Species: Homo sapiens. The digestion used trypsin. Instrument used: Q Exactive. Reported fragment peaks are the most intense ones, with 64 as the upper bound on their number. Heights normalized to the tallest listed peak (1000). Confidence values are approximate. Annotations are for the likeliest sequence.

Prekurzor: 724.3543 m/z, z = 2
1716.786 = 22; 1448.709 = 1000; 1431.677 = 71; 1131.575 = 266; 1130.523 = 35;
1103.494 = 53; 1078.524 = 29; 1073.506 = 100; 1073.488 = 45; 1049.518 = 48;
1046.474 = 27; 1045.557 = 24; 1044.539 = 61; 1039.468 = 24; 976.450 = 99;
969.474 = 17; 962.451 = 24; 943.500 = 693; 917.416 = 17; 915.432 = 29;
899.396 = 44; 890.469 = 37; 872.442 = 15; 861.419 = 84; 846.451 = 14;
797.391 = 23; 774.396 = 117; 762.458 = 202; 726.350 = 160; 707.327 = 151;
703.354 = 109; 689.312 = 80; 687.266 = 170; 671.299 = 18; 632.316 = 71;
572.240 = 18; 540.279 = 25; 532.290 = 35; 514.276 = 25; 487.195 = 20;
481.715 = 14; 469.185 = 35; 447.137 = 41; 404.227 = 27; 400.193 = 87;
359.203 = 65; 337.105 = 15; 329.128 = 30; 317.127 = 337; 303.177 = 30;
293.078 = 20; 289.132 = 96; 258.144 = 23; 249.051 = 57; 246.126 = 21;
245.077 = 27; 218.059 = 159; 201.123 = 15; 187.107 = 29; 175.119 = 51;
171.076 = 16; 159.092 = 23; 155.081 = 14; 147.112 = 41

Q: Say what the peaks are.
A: y1 +K at 147.112, y3 +WA at 404.227, y4 +Q at 532.290, y8 at 846.451, y9 +P at 943.500, y10 +T at 1044.539, y11 +S at 1131.575, b2 +C[+57.0215]G at 218.059, b3 +V at 317.127, y2-17 at 201.123, y4-18 at 514.276, b5-18 at 487.195, a3 at 289.132, SAV internal at 258.144, PGSAVQ internal at 540.279, imm(W) at 159.092

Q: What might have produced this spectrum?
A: C[+57.0215]GVSTPGSAVQWAK
Conf.: 99%

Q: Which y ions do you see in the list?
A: y1, y3, y4, y8, y9, y10 and y11.